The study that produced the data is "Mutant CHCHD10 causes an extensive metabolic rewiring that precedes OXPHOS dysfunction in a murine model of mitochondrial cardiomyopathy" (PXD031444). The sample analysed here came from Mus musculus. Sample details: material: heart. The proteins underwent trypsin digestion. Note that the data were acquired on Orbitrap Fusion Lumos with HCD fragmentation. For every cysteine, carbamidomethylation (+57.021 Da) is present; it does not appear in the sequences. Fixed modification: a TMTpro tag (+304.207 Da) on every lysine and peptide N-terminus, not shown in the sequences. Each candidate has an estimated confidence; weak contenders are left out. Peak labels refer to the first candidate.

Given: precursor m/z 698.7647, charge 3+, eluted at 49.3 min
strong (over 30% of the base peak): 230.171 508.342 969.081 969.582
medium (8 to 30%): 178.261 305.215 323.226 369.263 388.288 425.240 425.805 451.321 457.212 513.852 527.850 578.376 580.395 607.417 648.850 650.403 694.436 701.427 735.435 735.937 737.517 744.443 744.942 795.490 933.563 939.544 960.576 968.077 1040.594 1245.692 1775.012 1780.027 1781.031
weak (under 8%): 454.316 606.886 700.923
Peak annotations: tag ion (305.215); b(1)^2+ (369.263); b(2)^2+ (425.805); y(1) (451.321); b(3)^2+ (454.316); y(2) (508.342); b(4)^2+ (527.850); b(5)^2+ (578.376); b(6)^2+ (606.886); y(3) (607.417); b(7)^2+ (650.403); y(4) (694.436); b(8)^2+ (700.923); b(8)^2+ iso1 (701.427); b(9)-H2O^2+ (735.435); b(9)-H2O^2+ iso1 (735.937); b(1) (737.517); b(9)^2+ (744.443); b(9)^2+ iso1 (744.942); y(5) (795.490); y(7) (939.544); y(8) (1040.594)
Best match: KLGFTGSTSVGK (very high)
PTMs: only the fixed ones; Elemental formula: C76[13C]21H163N17[15N]6O26; Monoisotopic mass: 2093.2666 Da; Precursor mass error: +2.7 ppm; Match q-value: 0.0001; From protein: Mitochondrial 10-formyltetrahydrofolate dehydrogenase (Aldh1l2, Q8K009); Neutral mass: 2093.272 Da; Residues the ladder does not order: none